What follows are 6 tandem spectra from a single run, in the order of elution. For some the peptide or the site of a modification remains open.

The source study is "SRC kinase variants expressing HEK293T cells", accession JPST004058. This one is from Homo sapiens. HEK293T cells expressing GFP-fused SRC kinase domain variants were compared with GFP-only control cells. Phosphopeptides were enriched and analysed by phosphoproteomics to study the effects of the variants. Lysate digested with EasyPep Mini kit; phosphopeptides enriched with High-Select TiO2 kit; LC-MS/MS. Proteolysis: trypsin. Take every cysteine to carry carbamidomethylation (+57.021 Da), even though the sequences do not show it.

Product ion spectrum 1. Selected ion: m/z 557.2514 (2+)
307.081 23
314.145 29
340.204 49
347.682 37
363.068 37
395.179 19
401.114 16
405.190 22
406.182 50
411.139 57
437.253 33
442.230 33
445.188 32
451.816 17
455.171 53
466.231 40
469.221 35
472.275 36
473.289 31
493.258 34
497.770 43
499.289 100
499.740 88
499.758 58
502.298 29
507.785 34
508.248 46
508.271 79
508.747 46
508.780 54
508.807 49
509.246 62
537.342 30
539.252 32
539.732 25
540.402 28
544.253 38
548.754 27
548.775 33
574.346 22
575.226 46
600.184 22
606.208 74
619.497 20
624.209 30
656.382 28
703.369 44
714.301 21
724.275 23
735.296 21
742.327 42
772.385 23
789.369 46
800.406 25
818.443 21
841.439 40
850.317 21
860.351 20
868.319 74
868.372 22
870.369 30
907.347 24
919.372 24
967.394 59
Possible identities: {"SRSGSS[Phospho]PEVK": "speculative, 35%", "SRS[Phospho]GSSPEVK": "speculative, 25%", "SRSGS[Phospho]SPEVK": "speculative, 20%", "S[Phospho]RSGSSPEVK": "speculative, 10%"}
Protein match: Serine/arginine repetitive matrix protein 2 (SRRM2, Q9UQ35)
Peak annotations (first sequence):
  314.15 b3-NH3
  472.28 y4
  508.27 parent-H3PO4++
  544.25 b6-H3PO4
  624.21 b6-H2O
  772.39 y8-H3PO4
  850.32 b8-H2O
  868.32 b8
  870.37 y8
  967.39 b9

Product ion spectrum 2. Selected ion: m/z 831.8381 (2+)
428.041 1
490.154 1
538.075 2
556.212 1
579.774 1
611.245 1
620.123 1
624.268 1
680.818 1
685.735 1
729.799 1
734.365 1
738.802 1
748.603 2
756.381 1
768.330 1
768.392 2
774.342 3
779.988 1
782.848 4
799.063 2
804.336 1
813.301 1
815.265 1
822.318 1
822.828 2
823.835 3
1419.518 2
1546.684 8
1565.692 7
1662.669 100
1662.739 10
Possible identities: {"GEIKDSS[Phospho]PSSSPS[Phospho]PK": "speculative, 15%", "GEIKDS[Phospho]SPSSSPS[Phospho]PK": "speculative, 10%", "GEIKDSS[Phospho]PSSS[Phospho]PSPK": "speculative, 10%", "GEIKDS[Phospho]SPSSS[Phospho]PSPK": "speculative, 5%"}
Peak annotations (first sequence):
  729.80 y13-H2O++
  738.80 y13++
  768.39 y8-H3PO4
  782.85 parent-H3PO4++
  822.83 parent-H2O++
  1419.52 b13
  1662.67 parent

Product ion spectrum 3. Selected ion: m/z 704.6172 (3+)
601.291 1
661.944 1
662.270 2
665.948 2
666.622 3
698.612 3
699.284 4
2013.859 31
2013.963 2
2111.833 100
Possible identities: {"ESRY[Phospho]EEEEEQSRSMSR": "speculative, 20%", "ESRYEEEEEQSRSMS[Phospho]R": "speculative, 10%", "ESRYEEEEEQSRS[Phospho]MSR": "speculative, 10%", "ES[Phospho]RYEEEEEQSRSMSR": "speculative, 10%"}
Peak annotations (first sequence):
  698.61 parent-H2O+++
  2111.83 parent

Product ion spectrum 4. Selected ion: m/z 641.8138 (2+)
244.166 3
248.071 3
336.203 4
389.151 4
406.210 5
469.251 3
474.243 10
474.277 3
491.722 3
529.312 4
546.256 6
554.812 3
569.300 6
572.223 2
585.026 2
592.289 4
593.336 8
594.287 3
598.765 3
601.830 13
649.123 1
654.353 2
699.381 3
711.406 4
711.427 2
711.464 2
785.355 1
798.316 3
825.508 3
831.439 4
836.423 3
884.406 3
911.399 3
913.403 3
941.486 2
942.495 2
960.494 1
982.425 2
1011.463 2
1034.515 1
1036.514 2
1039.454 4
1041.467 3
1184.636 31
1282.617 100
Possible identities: {"S[Phospho]RFTPELQPK": "tentative, 55%", "SRFT[Phospho]PELQPK": "speculative, 35%"}
Protein match: Mediator of DNA damage checkpoint protein 1 (MDC1, Q14676)
Peak annotations (first sequence):
  244.17 y2
  474.24 b4-H3PO4
  572.22 b4
  711.41 y6
  798.32 b6
  911.40 b7
  941.49 b8-H3PO4
  942.50 y8-NH3
  1011.46 a8
  1039.45 b8
  1282.62 parent

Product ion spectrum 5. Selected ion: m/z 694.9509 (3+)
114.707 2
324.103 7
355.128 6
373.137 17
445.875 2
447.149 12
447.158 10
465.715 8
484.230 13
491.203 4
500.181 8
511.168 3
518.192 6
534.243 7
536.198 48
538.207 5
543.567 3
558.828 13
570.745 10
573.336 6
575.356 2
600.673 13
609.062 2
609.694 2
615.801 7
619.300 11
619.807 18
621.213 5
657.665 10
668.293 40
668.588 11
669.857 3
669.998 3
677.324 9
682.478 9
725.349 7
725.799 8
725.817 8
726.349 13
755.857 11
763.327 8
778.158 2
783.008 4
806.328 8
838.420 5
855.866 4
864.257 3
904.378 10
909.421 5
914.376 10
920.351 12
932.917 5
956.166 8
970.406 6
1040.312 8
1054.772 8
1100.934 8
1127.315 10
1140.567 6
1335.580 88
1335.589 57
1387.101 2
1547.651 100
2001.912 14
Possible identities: {"GAEDYPDPPIPHSY[Phospho]SSDR": "speculative, 15%", "GAEDYPDPPIPHSYSS[Phospho]DR": "speculative, 15%", "GAEDYPDPPIPHSYS[Phospho]SDR": "speculative, 15%", "GAEDYPDPPIPHS[Phospho]YSSDR": "speculative, 15%"}
Peak annotations (first sequence):
  355.13 b4-H2O
  373.14 b4
  518.19 b5-H2O
  536.20 b5
  668.29 y11++
  855.87 y14++
  904.38 y15-H2O++
  1335.58 y11
  1547.65 y13

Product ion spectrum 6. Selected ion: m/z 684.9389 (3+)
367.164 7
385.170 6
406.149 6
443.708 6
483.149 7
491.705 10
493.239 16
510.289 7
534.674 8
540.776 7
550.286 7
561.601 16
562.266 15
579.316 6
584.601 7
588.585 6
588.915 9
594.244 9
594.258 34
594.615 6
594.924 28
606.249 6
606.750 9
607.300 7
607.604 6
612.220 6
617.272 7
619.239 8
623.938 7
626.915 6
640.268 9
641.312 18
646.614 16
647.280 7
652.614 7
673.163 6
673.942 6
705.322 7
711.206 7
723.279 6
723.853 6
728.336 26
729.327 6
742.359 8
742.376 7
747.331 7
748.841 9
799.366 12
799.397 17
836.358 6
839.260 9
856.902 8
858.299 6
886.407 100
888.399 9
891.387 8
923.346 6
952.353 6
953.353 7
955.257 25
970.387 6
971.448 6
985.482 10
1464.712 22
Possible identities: {"S[Phospho]SSMSS[Phospho]IDLVSASDDVHR": "speculative, 15%", "SSS[Phospho]MSS[Phospho]IDLVSASDDVHR": "speculative, 15%", "SSSMS[Phospho]S[Phospho]IDLVSASDDVHR": "speculative, 10%", "SS[Phospho]SMSS[Phospho]IDLVSASDDVHR": "speculative, 10%"}
Peak annotations (first sequence):
  443.71 y8++
  483.15 int(SS[Phospho]ID)
  493.24 y9++
  540.78 y10-H2O++
  607.30 y11++
  641.31 y5
  728.34 y6
  747.33 y13++
  799.37 y7
  886.41 y8
  891.39 y16-NH3++
  955.26 b8
  985.48 y9